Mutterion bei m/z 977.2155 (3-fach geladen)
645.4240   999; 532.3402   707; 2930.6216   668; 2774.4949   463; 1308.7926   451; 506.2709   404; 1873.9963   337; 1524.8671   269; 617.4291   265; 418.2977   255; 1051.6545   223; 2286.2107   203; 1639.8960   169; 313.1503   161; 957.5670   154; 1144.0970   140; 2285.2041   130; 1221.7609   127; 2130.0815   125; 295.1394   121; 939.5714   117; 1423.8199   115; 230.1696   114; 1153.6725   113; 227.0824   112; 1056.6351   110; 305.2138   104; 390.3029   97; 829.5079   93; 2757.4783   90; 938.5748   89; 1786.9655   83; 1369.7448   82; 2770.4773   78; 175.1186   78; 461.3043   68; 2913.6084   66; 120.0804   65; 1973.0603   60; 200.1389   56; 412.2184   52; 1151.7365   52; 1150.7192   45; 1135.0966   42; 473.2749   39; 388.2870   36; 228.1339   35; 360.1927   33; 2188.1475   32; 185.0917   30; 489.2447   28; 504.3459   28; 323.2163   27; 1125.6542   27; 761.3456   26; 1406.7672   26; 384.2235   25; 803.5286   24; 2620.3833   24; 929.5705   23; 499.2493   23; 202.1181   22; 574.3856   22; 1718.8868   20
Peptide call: [TMTpro]-LNIPSQVSFDTDSAVIK[TMTpro]PSFR
Estimated confidence: secure
Alternative assignments: none in contention
Modified residues: a TMTpro tag on the N-terminus and a TMTpro tag on K17 | Chemical formula: C120[13C]14H215N29[15N]4O39 | Monoisotopic mass: 2928.6206 Da | Share of listed intensity explained: 71% | Precursor neutral mass: 2928.625 Da
Annotation: 175.1186 [y1]; 506.2709 [y4]; 938.5748 [y5]; 1051.6545 [y6]; 1150.7192 [y7]; 1221.7609 [y8]; 1308.7926 [y9]; 1423.8199 [y10]; 1524.8671 [y11]; 1639.8960 [y12]; 1786.9655 [y13]; 1873.9963 [y14]; 1973.0603 [y15]; 2188.1475 [y17]; 2285.2041 [y18]; 418.2977 [b1]; 532.3402 [b2]; 645.4240 [b3]; 829.5079 [b5]; 957.5670 [b6]; 1056.6351 [b7]; 489.2447 [y4-NH3]; 1125.6542 [b8-H2O]; 1369.7448 [b20-NH3^2]; 390.3029 [a1]; 504.3459 [a2]; 617.4291 [a3]; 929.5705 [a6]; 185.0917 [int PS]; 200.1389 [int NI-CO]; 228.1339 [int NI]; 295.1394 [int PSQ-H2O]; 313.1503 [int PSQ]; 412.2184 [int NIPS]; 499.2493 [int PSQVS]; 120.0804 [immonium F]; 305.2138 [intact tag]; 2286.2107 [y18 iso1]

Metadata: The peptides come from proteins digested with trypsin. The experiment used Orbitrap Exploris 480 as its mass spectrometer. The software merged each recognised isotope cluster into one peak at charge 1.